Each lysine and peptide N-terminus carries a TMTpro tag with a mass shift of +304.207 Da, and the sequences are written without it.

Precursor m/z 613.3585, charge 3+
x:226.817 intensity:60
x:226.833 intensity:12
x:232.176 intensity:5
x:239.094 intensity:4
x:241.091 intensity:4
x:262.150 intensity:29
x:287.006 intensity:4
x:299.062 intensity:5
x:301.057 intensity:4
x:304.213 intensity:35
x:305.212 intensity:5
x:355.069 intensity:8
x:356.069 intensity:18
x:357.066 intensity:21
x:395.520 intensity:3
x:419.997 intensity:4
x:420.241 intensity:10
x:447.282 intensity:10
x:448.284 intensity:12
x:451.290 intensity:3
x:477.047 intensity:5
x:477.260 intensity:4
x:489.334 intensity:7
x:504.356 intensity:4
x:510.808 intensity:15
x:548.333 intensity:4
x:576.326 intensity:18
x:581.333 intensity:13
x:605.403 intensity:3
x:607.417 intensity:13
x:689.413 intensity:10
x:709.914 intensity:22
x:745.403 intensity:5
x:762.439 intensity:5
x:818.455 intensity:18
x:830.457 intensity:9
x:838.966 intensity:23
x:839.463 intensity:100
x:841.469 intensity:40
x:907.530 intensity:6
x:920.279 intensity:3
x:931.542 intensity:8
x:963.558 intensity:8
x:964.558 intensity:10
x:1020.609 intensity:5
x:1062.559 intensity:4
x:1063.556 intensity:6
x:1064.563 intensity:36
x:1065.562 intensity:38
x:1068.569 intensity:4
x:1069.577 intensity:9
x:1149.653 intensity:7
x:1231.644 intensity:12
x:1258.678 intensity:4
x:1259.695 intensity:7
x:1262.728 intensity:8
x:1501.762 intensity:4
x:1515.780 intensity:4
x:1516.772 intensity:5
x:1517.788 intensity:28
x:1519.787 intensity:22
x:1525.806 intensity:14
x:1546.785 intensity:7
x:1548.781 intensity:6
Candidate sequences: {"DGVIEIQGDKR": 0.99}
Theoretical neutral mass: 1837.0555 Da; Error: -1.0 ppm; Cleavages seen: 7 of 10; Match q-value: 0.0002; Neutral mass: 1837.054 Da
Explained peaks: 607.42 -> y2, 304.21 -> y2++, 907.53 -> y5, 1020.61 -> y6, 510.81 -> y6++, 1149.65 -> y7, 1262.73 -> y8, 709.91 -> y10++, 420.24 -> b1, 477.26 -> b2, 576.33 -> b3, 689.41 -> b4, 818.46 -> b5, 931.54 -> b6, 1231.64 -> b9, 762.44 -> y4-NH3, 548.33 -> a3, 305.21 -> tag ion

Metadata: Enzymatic digestion was performed using trypsin. The mass spectrometer was Orbitrap Fusion Lumos.